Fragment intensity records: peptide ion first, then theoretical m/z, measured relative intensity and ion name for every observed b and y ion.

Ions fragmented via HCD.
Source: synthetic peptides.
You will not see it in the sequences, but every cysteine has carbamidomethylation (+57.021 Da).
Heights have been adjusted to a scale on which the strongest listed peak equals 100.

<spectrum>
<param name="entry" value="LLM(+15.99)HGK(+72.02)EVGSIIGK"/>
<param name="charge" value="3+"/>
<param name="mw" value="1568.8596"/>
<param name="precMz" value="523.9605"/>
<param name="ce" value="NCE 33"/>
<m_z>147.113 159.113 204.134 227.175 317.218 374.211 384.707 430.302 449.229 511.270 517.334 527.273 568.291 574.356 598.835 627.332 672.353 673.424 728.895 768.407 802.467 897.450 1002.583 1059.604 1140.572 1196.663 1253.656</m_z>
<int>41 5 92 17 52 3 15 13 25 6 17 5 6 100 42 8 41 31 23 18 24 33 10 20 13 9 5</int>
<ann>"y1" "y3(2+)" "y2" "b2" "y3" "b3" "b6(2+)" "y4" "b7(2+)" "b4" "y5" "b9(2+)" "b5" "y6" "y11(2+)" "b11(2+)" "y12(2+)" "y7" "y13(2+)" "b6" "y8" "b7" "y9" "y10" "b10" "y11" "b11"</ann>
</spectrum>

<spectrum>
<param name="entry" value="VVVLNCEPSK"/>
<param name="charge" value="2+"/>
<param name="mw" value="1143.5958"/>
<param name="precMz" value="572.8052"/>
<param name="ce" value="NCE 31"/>
<m_z>147.113 199.144 234.145 298.213 310.639 331.198 367.661 411.297 424.203 460.240 473.737 525.340 620.271 734.314 814.413 847.398 946.466 1045.535</m_z>
<int>18 100 3 19 1 41 1 2 4 9 3 1 12 56 1 59 71 10</int>
<ann>"y1" "b2" "y2" "b3" "y5(2+)" "y3" "y6(2+)" "b4" "y7(2+)" "y4" "y8(2+)" "b5" "y5" "y6" "b7" "y7" "y8" "y9"</ann>
</spectrum>

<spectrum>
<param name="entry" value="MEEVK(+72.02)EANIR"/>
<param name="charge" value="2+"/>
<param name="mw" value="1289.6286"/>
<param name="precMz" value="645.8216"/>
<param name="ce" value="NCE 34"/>
<m_z>175.119 261.090 288.203 390.133 401.725 402.246 451.259 473.283 489.201 580.301 602.326 802.442 901.510 1030.553 1159.595</m_z>
<int>50 58 8 41 7 13 3 39 4 4 58 100 48 64 22</int>
<ann>"y1" "b2" "y2" "b3" "y6(2+)" "y3" "y7(2+)" "y4" "b4" "y9(2+)" "y5" "y6" "y7" "y8" "y9"</ann>
</spectrum>

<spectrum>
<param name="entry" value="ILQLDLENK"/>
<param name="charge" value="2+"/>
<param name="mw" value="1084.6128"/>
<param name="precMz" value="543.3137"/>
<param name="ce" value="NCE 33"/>
<m_z>147.113 227.175 261.156 355.234 390.198 430.230 503.282 583.345 618.309 731.393 859.452 972.536</m_z>
<int>52 44 47 27 28 4 49 9 64 100 92 53</int>
<ann>"y1" "b2" "y2" "b3" "y3" "y7(2+)" "y4" "b5" "y5" "y6" "y7" "y8"</ann>
</spectrum>

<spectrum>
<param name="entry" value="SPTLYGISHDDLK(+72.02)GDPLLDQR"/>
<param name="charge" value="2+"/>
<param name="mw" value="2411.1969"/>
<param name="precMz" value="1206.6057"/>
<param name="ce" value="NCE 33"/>
<m_z>175.119 185.092 286.140 303.178 399.224 418.204 531.289 562.287 619.309 644.373 732.393 741.425 797.397 819.425 840.913 856.452 897.455 913.474 925.966 956.484 1007.497 1064.039 1071.510 1113.590 1114.563 1163.090 1186.537 1226.674 1299.622 1341.701 1456.728 1499.738 1593.787 1671.786 1680.819 1793.903 1850.924</m_z>
<int>6 4 10 65 8 5 3 3 7 1 3 100 2 1 2 3 1 10 2 2 3 1 2 6 4 1 4 8 2 8 8 3 5 7 11 2 5</int>
<ann>"y1" "b2" "b3" "y2" "b4" "y3" "y4" "b5" "b6" "y5" "b7" "y6" "y13(2+)" "b8" "y14(2+)" "y7" "y15(2+)" "y8" "y16(2+)" "b9" "y17(2+)" "y18(2+)" "b10" "y9" "y19(2+)" "y20(2+)" "b11" "y10" "b12" "y11" "y12" "b13" "y13" "b15" "y14" "y15" "y16"</ann>
</spectrum>

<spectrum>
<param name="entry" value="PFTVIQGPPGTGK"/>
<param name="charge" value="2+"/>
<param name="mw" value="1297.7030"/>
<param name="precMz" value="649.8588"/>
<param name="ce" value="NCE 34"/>
<m_z>147.113 204.134 245.128 346.176 445.245 459.256 613.330 741.389 854.473 1054.589 1201.658</m_z>
<int>100 15 77 58 33 25 72 25 53 58 19</int>
<ann>"y1" "y2" "b2" "b3" "b4" "y5" "y7" "y8" "y9" "y11" "y12"</ann>
</spectrum>

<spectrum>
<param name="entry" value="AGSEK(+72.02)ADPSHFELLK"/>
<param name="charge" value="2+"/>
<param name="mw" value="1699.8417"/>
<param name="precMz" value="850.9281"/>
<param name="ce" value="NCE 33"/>
<m_z>129.066 147.113 216.098 260.197 345.140 373.281 502.324 545.257 616.294 649.392 664.791 678.862 731.321 786.451 815.410 873.483 970.536 1052.464 1085.563 1156.600 1199.533 1328.575 1356.716 1441.659</m_z>
<int>6 38 20 22 7 9 10 12 8 22 5 7 8 35 6 12 100 6 33 33 6 10 14 10</int>
<ann>"b2" "y1" "b3" "y2" "b4" "y3" "y4" "b5" "b6" "y5" "b12(2+)" "y11(2+)" "b7" "y6" "y14(2+)" "y7" "y8" "b10" "y9" "y10" "b11" "b12" "y11" "b13"</ann>
</spectrum>

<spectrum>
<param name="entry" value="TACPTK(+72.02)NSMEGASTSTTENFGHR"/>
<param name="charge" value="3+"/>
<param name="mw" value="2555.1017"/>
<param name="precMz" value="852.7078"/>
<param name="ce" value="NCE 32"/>
<m_z>175.119 312.178 481.228 524.744 575.268 596.752 618.784 630.311 654.302 682.813 759.353 845.382 860.401 961.449 1013.450 1048.481 1112.500 1149.528 1236.560 1249.519 1307.597 1364.619</m_z>
<int>65 18 25 5 14 7 51 12 100 14 14 11 76 41 3 49 89 30 41 20 7 16</int>
<ann>"y1" "y2" "y8(2+)" "y9(2+)" "y10(2+)" "b10(2+)" "y11(2+)" "y5" "y12(2+)" "y13(2+)" "y6" "b7" "y7" "y8" "y18(2+)" "y9" "y20(2+)" "y10" "y11" "b11" "y12" "y13"</ann>
</spectrum>

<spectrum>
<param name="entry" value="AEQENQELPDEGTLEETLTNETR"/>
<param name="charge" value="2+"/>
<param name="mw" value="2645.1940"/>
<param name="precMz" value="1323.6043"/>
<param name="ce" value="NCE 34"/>
<m_z>175.119 201.087 276.167 329.146 458.188 519.252 572.231 620.300 733.384 829.332 834.432 963.474 1092.517 1205.601 1306.649 1363.670 1492.713 1704.792 1817.876</m_z>
<int>32 5 12 10 8 7 11 17 7 11 15 14 10 11 9 20 16 100 14</int>
<ann>"y1" "b2" "y2" "b3" "b4" "y4" "b5" "y5" "y6" "b7" "y7" "y8" "y9" "y10" "y11" "y12" "y13" "y15" "y16"</ann>
</spectrum>

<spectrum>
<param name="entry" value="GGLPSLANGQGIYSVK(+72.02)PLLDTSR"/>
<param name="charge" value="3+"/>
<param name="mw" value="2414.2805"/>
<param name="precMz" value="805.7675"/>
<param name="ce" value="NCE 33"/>
<m_z>115.050 175.119 228.134 325.187 412.219 525.303 1228.632 1315.664</m_z>
<int>33 100 38 11 35 29 11 15</int>
<ann>"b2" "y1" "b3" "b4" "b5" "b6" "b13" "b14"</ann>
</spectrum>

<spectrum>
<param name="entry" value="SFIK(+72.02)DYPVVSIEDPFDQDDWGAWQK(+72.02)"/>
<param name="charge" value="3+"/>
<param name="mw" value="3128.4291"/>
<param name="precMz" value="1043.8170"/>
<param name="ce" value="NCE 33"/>
<m_z>110.071 235.108 348.192 462.229 548.308 604.309 661.330 663.335 826.398 923.451 1022.519 1121.588 1208.620</m_z>
<int>3 84 49 17 42 29 6 59 100 26 50 30 15</int>
<ann>"y1(2+)" "b2" "b3" "b7(2+)" "b4" "y4" "y5" "b5" "b6" "b7" "b8" "b9" "b10"</ann>
</spectrum>